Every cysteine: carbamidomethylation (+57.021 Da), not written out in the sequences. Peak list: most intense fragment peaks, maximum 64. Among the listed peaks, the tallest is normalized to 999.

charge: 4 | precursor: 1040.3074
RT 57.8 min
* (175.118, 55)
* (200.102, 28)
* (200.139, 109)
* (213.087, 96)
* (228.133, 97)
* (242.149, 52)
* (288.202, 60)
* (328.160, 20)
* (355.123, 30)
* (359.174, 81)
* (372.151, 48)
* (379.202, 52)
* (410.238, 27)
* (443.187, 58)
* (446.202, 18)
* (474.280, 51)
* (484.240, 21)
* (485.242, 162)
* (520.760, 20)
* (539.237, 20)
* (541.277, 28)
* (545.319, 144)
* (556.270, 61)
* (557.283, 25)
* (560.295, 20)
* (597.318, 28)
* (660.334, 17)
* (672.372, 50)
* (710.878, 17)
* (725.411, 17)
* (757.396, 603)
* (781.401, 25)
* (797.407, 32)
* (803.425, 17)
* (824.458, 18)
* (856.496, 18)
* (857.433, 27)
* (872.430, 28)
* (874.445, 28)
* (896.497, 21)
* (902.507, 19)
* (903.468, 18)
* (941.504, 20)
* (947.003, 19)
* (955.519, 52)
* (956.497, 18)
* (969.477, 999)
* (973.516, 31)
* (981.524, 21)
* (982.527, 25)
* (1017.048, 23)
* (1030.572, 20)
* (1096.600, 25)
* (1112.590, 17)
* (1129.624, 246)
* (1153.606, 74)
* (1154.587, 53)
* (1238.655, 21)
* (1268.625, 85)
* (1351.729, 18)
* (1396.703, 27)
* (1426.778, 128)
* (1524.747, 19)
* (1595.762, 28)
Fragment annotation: 175.118 [y1], 200.102 [int AQ], 200.139 [a2], 213.087 [int PD], 228.133 [b2], 242.149 [int LQ], 288.202 [y2], 328.160 [int AQQ], 359.174 [b3], 372.151 [int QQD], 379.202 [y6^2], 443.187 [int AQQD], 446.202 [b4], 474.280 [y3], 484.240 [int PESGL], 485.242 [y8^2], 520.760 [y9^2], 541.277 [b5-18], 545.319 [y4], 597.318 [int PESGLL], 660.334 [y5], 672.372 [b6], 757.396 [y6], 857.433 [b8-17], 872.430 [y7], 874.445 [b8], 947.003 [b18-17^2], 955.519 [b18^2], 956.497 [b9-17], 969.477 [y8], 973.516 [b9], 1096.600 [b21-17^2], 1112.590 [b10-17], 1129.624 [b10], 1153.606 [y10], 1268.625 [y11], 1426.778 [b13], 1524.747 [y13], 1595.762 [y14]
Match: NLMSLLMAVRPSLPESGLLSVLQIAQQDLAPDPDAWLR
Confidence: 0.99
Mods: none
Calculated mass: 4157.2017 Da
Error: -0.3 ppm
Intensity explained: 86%
Protein: Fanconi anemia group E protein (FANCE, Q9HB96)
Protein positions: 97-134
Neutral mass: 4157.200 Da

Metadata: Species: Homo sapiens. Proteins were proteolysed with trypsin. Note that fragmentation was by HCD.